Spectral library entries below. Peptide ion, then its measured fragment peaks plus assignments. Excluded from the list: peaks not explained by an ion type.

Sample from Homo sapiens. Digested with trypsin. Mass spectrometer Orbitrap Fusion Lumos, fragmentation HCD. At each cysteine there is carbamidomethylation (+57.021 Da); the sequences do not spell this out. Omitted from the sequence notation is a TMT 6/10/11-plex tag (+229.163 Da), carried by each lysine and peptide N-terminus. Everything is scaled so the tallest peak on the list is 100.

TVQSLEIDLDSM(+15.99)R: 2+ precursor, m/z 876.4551
1) 158.092 (2) y1-NH3
2) 175.119 (5) y1
3) 230.170 (6) tag ion
4) 258.155 (1) y2-CH4SO
5) 303.223 (3) a1
6) 331.218 (8) b1
7) 345.188 (16) y3-CH4SO
8) 402.291 (3) a2
9) 409.186 (4) y3
10) 430.286 (6) b2
11) 530.349 (2) a3
12) 558.344 (6) b3
13) 573.299 (14) y5-CH4SO
14) 617.379 (1) a4
15) 627.365 (1) b4-H2O
16) 637.296 (3) y5
17) 645.376 (5) b4
18) 688.323 (1) y6-CH4SO
19) 730.465 (1) a5
20) 740.454 (1) b5-H2O
21) 758.460 (5) b5
22) 801.411 (3) y7-CH4SO
23) 844.456 (100) p-CH4SO 2+
24) 859.509 (1) a6
25) 867.449 (2) p-H2O 2+
26) 887.503 (11) b6
27) 930.453 (2) y8-CH4SO
28) 1000.586 (5) b7
29) 1043.538 (2) y9-CH4SO
30) 1115.613 (15) b8
31) 1130.566 (4) y10-CH4SO
32) 1228.693 (2) b9
33) 1258.625 (4) y11-CH4SO
34) 1343.720 (7) b10
35) 1357.690 (4) y12-CH4SO
36) 1430.755 (1) b11
ID confidence: firm